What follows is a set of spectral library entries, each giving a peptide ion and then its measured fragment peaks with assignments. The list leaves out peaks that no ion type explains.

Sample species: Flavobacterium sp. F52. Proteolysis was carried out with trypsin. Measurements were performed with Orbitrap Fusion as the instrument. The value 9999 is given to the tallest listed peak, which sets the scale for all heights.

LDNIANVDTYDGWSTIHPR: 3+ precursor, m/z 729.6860
229.119:478(b2) 230.078:289(internal-DN) 272.172:1526(y2) 299.169:346(internal-NIA) 315.167:347(a3) 343.160:4753(b3)
409.230:1789(y3) 414.196:975(internal-DNIA) 428.248:2187(a4) 456.244:1528(b4) 477.247:443(y8^2) 499.284:449(a5)
510.257:482(b5-NH3) 522.314:650(y4) 527.282:870(b5) 616.291:290(y10^2) 623.360:1258(y5) 624.296:441(b6-NH3)
641.323:542(b6) 653.644:269(y17^3) 666.816:1229(y11^2) 710.392:2920(y6) 723.365:489(b7-NH3) 724.012:598(precursor-NH3^3)
724.331:2956(y12^2) 740.390:640(b7) 773.865:1623(y13^2) 821.879:292(y14-H2O^2) 830.885:3398(y14^2) 857.397:825(y15-H2O^2)
857.899:1011(y15-NH3^2) 866.404:8432(y15^2) 866.905:9999(y15^2+i) 896.471:556(y7) 922.950:1196(y16^2) 923.448:1582(y16^2+i)
938.451:271(b9-H2O) 953.491:1621(y8) 979.967:1662(y17^2) 1037.479:1517(y18^2) 1068.518:1297(y9)
Chance of being right: 0.99

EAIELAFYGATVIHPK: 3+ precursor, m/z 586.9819
244.164:1656(y2) 296.159:1120(b3-H2O) 314.172:1719(b3) 443.218:2019(b4) 484.270:2445(y9-H2O^2) 493.278:1625(y9^2)
494.302:3359(y4) 538.285:947(b5-H2O) 566.804:2793(y10^2) 593.372:3264(y5) 609.320:1625(b6-H2O) 627.329:3027(b6)
650.363:1151(y12-NH3^2) 658.865:3469(y12^2) 694.422:5707(y6) 714.393:4511(y13-H2O^2) 723.387:2761(y13^2) 765.464:2588(y7)
774.396:3454(b7) 779.939:2003(y14^2) 822.482:9999(y8) 985.544:2712(y9) 994.492:1435(b9)
Chance of being right: 0.99

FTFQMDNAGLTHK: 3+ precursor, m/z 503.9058
221.132:826(a2) 231.112:1286(b2-H2O) 249.124:968(b2) 276.136:2302(internal-FQ) 284.174:1830(y2) 385.221:1145(y3)
493.736:3518(y9^2) 524.258:1110(b4) 548.771:1346(y10-H2O^2) 549.254:4699(y10-NH3^2) 555.323:9999(y5) 557.768:2986(y10^2)
608.356:791(y6-H2O) 626.359:3921(y6) 631.300:4345(y11^2) 631.800:5161(y11^2+i) 672.823:1228(y12-H2O^2) 681.824:1759(y12^2)
682.321:3506(b12^2) 740.399:3093(y7) 837.426:886(y8-H2O) 838.408:1228(y8-NH3) 855.426:4475(y8) 969.434:791(y9-NH3)
986.462:4416(y9)
Chance of being right: 0.99

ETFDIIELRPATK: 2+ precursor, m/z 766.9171
364.150:2219(internal-TFD) 475.181:4784(b4-H2O) 493.190:2435(b4) 572.350:6742(y5) 578.277:3079(a5) 588.270:2351(b5-H2O)
606.273:4439(b5) 651.871:3627(y11^2) 685.431:3527(y6) 702.391:2021(y12^2) 719.356:2284(b6) 757.910:7451(precursor-H2O^2)
758.416:9999(precursor-H2O^2+i) 796.463:1689(y7-H2O) 814.475:9568(y7) 848.402:1689(b7) 927.558:8380(y8) 1040.650:2880(y9)
Chance of being right: 0.99